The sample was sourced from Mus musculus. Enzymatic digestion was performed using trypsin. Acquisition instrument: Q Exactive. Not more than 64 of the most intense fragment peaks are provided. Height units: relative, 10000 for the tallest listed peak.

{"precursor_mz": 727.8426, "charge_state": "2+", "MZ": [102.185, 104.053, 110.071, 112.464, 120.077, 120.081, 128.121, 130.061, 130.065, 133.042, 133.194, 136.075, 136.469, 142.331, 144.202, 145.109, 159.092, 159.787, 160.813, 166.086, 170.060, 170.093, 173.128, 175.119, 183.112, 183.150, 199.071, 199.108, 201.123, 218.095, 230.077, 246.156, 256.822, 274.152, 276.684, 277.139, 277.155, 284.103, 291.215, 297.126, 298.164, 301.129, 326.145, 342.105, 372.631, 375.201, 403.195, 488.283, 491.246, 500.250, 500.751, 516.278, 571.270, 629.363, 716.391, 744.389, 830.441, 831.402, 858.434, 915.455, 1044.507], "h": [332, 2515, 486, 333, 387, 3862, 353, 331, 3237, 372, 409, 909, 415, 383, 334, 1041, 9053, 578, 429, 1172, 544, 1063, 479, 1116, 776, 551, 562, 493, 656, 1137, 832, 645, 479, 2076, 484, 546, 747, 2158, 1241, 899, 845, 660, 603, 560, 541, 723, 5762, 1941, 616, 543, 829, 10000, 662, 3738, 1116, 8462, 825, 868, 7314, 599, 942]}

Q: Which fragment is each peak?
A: 166.09 is y_1 +F | 297.13 is y_2 +M | 274.15 is b_1 +[+144.1021]-E | 403.20 is b_2 +E | 516.28 is b_3 +I | 629.36 is b_4 +L | 744.39 is b_5 +D | 858.43 is b_6 +N | 1044.51 is b_7 +W | 246.16 is a_1 | 375.20 is a_2 | 488.28 is a_3 | 716.39 is a_5 | 830.44 is a_6 | 230.08 is internal DN | 301.13 is internal NW | 104.05 is imm. M | 120.08 is imm. F | 159.09 is imm. W | 145.11 is intact tag

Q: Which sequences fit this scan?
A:
#1 [+144.1021]-EEILDNWNMF	99%

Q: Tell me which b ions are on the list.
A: b1, b2, b3, b4, b5, b6 and b7.

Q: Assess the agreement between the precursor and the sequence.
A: A theoretical m/z of 727.8408 puts the error at +2.5 ppm.

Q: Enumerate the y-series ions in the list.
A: y1 and y2.

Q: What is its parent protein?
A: Reticulocalbin-1 (Rcn1, Q05186), residues 297 to 306.